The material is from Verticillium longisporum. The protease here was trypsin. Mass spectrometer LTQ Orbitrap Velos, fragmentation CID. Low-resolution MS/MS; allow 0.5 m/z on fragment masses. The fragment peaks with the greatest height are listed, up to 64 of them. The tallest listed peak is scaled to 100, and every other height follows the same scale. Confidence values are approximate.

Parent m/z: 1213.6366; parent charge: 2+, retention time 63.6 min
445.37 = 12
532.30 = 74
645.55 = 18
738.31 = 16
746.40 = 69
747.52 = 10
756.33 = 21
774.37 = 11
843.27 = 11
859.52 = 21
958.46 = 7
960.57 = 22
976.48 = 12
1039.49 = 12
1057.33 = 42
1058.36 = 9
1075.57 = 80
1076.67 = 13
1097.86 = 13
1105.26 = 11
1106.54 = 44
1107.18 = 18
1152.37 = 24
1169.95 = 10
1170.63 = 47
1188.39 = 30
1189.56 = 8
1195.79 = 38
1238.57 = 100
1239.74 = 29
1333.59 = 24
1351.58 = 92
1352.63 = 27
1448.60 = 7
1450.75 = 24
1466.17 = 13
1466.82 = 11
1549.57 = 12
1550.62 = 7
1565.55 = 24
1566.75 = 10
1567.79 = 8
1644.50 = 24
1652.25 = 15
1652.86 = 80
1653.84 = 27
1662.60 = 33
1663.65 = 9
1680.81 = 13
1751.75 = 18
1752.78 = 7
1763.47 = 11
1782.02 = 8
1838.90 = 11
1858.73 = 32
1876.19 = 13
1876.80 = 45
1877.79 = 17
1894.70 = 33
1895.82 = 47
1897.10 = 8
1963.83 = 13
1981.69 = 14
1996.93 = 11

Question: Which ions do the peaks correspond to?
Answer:
y4	445.37
y5	532.30
y6	645.55
y7	746.40
y7 isotope	747.52
b9-18	756.33
b9	774.37
b10-18	843.27
y8	859.52
b11-18	958.46
y9	960.57
b11	976.48
y10	1075.57
y10 isotope	1076.67
y22^2	1106.54
b13-18	1170.63
b13	1188.39
b13 isotope	1189.56
y11	1238.57
y11 isotope	1239.74
b14-18 or y12-18	1333.59
y12 or b14	1351.58
b15-18	1448.60
y13	1450.75
b15	1466.82
b16-18	1549.57
b16-18 isotope	1550.62
y14	1565.55
y15	1652.86
y15 isotope	1653.84
b17-18	1662.60
b17-18 isotope	1663.65
b17	1680.81
y16	1751.75
y16 isotope	1752.78
b18	1782.02
y17	1838.90
b19-18	1876.80
b19-18 isotope	1877.79
b19	1894.70
y18	1895.82
b20-18	1963.83
b20	1981.69
y19	1996.93

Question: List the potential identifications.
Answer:
  TISGATGSVSDVIYDTITLSNIAK | near certain, 99%

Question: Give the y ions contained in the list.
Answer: y4, y5, y6, y7, y8, y9, y10, y11, y13, y14, y15, y16, y17, y18, y19 and y22.

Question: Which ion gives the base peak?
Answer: For m/z 1238.57, the assignment is y11: the last 11 residues (YDTITLSNIAK), charge 1+.

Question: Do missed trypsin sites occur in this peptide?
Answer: Count: 0.

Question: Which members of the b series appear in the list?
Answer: b9, b11, b13, b15, b17, b18, b19 and b20.